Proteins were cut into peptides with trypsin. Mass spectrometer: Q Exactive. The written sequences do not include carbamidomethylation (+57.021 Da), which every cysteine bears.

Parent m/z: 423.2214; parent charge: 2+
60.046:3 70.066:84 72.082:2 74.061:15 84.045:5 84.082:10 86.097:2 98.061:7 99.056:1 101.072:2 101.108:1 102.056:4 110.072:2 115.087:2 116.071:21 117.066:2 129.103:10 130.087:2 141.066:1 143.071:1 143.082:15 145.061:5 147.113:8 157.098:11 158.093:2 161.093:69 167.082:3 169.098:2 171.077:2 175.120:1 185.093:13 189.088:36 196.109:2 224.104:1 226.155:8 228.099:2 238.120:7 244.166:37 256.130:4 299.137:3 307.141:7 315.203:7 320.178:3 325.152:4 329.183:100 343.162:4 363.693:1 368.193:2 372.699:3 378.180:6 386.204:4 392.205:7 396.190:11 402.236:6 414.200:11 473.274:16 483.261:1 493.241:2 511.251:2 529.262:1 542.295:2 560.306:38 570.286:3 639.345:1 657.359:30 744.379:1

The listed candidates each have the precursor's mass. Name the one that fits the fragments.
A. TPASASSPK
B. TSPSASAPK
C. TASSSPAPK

Selected: B, TSPSASAPK.

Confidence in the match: 0.99
Explained peaks: Imm-S (60.046), Imm-P (70.066), a1 (74.061), Imm-K-NH3 (84.082), Imm-K (101.108), y1-H2O (129.103), y1-NH3 (130.087), y1 (147.113), internal SP-CO (157.098), a2 (161.093), internal SP-H2O (167.082), internal AP (169.098), b2-H2O (171.077), internal SP (185.093), b2 (189.088), y2-H2O (226.155), internal PSA-H2O (238.120), y2 (244.166), internal PSA (256.130), y3 (315.203), y7-H2O++ (320.178), y7++ (329.183), internal SPSA (343.162), y8-H2O++ (363.693), y8++ (372.699), y4 (402.236), internal PSASA (414.200), y5 (473.274), internal PSASAP (511.251), y6-H2O (542.295), y6 (560.306), y7-H2O (639.345), y7 (657.359)